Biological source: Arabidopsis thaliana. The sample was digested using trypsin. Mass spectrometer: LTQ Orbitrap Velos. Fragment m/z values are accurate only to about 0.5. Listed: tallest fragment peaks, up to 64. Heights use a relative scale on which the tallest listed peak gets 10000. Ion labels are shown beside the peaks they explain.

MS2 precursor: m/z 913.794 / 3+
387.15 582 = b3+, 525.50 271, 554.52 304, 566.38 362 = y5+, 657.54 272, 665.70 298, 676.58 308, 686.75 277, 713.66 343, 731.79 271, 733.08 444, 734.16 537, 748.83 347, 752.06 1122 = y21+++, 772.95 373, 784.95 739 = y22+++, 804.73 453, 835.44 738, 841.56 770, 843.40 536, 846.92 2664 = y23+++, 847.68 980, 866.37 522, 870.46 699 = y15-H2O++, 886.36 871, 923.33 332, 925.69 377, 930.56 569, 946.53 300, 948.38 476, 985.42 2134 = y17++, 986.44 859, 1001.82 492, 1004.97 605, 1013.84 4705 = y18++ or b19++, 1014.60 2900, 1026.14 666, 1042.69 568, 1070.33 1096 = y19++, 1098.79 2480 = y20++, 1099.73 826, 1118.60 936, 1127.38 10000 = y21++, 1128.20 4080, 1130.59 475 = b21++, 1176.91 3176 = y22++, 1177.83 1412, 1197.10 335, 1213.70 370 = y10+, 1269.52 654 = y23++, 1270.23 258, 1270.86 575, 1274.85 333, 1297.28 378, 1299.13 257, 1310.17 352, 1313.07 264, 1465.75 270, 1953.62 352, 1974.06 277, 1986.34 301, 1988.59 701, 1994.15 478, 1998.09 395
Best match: SLWVGGIGPNVSKDDLEEEFSKFGK as its M+1 isotope 85%
Mods: none; Calculated mass: 2737.3599 Da; Intensity explained: 51%; Observed mass: 2738.360 Da (M+1 peak); Order not fixed by the main ion series: S1-L2, I7-G8, P9-D15, L16-F20, K22-K25